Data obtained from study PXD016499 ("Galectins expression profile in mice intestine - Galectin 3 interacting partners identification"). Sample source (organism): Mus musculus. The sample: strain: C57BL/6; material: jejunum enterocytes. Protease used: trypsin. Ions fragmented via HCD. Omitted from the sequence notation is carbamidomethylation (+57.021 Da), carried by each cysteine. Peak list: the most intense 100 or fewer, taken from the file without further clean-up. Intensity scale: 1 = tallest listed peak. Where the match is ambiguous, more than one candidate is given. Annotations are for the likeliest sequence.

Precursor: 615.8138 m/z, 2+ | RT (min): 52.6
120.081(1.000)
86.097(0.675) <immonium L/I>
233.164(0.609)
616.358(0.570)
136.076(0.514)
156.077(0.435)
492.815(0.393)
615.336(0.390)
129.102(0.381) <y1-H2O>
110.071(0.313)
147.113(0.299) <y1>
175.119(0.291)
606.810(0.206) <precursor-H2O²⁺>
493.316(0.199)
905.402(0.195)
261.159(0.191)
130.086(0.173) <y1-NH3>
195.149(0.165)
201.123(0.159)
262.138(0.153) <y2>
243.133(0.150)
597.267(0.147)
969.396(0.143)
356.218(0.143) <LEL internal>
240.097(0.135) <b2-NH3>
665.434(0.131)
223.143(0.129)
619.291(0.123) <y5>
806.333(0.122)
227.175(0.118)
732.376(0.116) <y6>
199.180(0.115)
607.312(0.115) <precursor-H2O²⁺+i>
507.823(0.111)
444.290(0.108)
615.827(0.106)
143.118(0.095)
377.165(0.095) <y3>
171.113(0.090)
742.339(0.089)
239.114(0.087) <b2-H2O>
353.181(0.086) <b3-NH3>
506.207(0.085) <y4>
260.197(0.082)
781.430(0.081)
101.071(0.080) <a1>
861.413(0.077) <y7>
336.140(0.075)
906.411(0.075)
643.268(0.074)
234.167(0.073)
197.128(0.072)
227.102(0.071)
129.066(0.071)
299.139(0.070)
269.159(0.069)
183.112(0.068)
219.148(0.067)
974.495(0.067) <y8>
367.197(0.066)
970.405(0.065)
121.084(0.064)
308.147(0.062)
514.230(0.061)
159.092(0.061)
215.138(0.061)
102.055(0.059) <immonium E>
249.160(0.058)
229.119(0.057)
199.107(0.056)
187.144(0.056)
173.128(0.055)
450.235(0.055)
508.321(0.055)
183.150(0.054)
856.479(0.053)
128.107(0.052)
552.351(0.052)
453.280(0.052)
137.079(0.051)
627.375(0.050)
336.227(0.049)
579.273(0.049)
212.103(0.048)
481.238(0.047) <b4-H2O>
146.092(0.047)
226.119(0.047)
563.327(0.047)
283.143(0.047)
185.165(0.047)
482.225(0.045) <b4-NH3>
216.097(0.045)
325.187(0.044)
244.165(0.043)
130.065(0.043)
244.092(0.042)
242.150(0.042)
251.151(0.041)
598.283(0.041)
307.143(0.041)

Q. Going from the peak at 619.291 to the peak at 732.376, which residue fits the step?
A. Difference 113.085, in line with leucine or isoleucine (L/I) (residue mass 113.084).

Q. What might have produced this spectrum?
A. QQLELLEDDK 99%

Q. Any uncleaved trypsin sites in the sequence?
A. No missed cleavages.

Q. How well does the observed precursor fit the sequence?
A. By calculation the m/z is 615.8142, which means an error of -0.7 ppm.

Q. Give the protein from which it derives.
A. Shootin-1 (Shtn1, Q8K2Q9), residues 308 to 317.